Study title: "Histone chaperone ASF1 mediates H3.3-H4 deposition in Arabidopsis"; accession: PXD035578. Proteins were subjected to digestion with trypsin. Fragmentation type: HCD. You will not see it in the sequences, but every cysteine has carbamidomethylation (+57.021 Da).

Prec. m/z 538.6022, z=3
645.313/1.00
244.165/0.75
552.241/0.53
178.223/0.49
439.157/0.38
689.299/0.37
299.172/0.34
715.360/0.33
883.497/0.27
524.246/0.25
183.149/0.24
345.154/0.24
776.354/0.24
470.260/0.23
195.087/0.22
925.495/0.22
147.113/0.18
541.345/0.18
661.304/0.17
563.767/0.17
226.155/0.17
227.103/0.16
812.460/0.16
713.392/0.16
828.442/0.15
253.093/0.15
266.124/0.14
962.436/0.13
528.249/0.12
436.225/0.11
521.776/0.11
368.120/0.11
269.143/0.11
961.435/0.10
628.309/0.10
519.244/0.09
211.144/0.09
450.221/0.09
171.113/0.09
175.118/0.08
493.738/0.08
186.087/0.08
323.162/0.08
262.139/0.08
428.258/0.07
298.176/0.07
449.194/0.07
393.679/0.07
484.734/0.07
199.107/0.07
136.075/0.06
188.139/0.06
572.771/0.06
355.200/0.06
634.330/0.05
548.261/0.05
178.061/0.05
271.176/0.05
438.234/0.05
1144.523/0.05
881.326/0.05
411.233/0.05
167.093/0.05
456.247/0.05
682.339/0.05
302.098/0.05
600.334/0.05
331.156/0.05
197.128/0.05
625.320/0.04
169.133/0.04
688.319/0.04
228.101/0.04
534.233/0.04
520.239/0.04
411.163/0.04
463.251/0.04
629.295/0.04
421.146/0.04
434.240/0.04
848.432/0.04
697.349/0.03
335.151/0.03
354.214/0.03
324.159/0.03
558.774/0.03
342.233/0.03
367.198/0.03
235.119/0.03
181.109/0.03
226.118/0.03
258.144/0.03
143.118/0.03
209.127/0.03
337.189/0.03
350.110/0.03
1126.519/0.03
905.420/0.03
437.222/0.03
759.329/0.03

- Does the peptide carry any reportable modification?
  No reportable modification.

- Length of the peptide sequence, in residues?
  15 residues in total.

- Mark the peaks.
  y1 147.113
y2 244.165
y4 470.260
y7 715.360
y8 828.442
y9 925.495
y9(2+) 463.251
b2 253.093
b3 368.120
b4 439.157
b5 552.241
b6 689.299
b6(2+) 345.154
b7(2+) 393.679
b8(2+) 450.221
b9(2+) 493.738
b11(2+) 572.771
y2-18 226.155
y3-18 355.200
y7-18 697.349
b3-18 350.110
b4-18 421.146
b5-18 534.233
b9-18(2+) 484.734
b10-18(2+) 528.249
b11-18 1126.519
b11-18(2+) 563.767
a4 411.163
a5 524.246
a6 661.304
int PLS 298.176
int DDA 302.098
int PLSSA 456.247

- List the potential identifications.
  HDDAIHPLSSAPEPK, 99%

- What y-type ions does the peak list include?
  y1, y2, y4, y7, y8 and y9.

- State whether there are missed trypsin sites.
  The peptide contains none.